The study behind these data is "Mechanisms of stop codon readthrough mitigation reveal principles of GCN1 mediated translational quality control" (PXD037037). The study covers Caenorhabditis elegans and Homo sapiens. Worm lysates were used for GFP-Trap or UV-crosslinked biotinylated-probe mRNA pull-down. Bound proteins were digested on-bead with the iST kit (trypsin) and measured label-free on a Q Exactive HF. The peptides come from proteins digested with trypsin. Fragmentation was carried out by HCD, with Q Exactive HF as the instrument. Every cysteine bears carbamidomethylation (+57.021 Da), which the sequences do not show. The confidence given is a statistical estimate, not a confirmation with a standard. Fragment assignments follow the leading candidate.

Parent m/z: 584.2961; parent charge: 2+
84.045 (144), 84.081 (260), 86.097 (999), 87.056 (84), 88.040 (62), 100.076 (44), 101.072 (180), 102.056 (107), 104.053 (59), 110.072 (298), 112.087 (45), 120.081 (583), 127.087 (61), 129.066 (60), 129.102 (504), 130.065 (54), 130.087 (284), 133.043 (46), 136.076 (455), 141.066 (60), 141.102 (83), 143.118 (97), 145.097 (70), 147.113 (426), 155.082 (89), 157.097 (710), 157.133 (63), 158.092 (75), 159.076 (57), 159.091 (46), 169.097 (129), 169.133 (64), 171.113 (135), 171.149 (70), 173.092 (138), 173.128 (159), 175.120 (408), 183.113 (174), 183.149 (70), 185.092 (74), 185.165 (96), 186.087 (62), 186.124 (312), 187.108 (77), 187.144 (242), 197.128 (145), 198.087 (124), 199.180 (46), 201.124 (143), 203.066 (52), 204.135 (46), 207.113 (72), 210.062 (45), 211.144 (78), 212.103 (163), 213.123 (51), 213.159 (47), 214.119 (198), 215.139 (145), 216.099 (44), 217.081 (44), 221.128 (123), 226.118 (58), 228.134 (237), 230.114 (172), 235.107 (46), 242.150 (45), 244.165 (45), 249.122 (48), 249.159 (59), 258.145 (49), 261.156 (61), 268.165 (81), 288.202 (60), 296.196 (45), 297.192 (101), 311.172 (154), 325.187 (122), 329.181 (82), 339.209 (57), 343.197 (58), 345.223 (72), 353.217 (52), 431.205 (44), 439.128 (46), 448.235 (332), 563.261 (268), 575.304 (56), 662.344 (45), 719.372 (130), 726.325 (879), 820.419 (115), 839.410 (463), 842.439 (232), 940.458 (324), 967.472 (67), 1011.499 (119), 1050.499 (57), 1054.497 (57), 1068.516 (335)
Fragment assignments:
| m/z | ion |
|---|---|
| 175.120 | y1 +R |
| 288.202 | y2 +I |
| 448.235 | y3 +C |
| 563.261 | y4 +D |
| 726.325 | y5 +Y |
| 839.410 | y6 +L |
| 940.458 | y7 +T |
| 1011.499 | y8 +A |
| 1068.516 | y9 +G |
| 157.097 | b2 +VG |
| 228.134 | b3 +A |
| 329.181 | b4 +T |
| 158.092 | y1-NH3 |
| 431.205 | y3-NH3 |
| 1050.499 | y9-H2O |
| 311.172 | b4-H2O |
| 129.102 | a2 |
| 101.072 | internal GA-CO |
| 129.066 | internal GA |
| 145.097 | internal AT-CO |
| 155.082 | internal AT-H2O |
| 173.092 | internal AT |
| 187.144 | internal TL-CO |
| 197.128 | internal TL-H2O |
| 212.103 | internal GAT-H2O |
| 215.139 | internal TL |
| 230.114 | internal GAT |
| 343.197 | internal GATL |
| 439.128 | internal YDC |
| 86.097 | Imm-L/I |
| 88.040 | Imm-D |
| 112.087 | Imm-R-NH3 |
| 133.043 | Imm-C(cam) |
| 136.076 | Imm-Y |
Peptide candidates:
1. VGATLYDCIR (prob. 0.99)
Calculated mass: 1166.5754 Da; Mass error: +1.9 ppm; Bonds covered: 9 of 9; From protein: arginine kinase (CELE_F32B5.1, O01854); Residues whose order the peaks leave open: none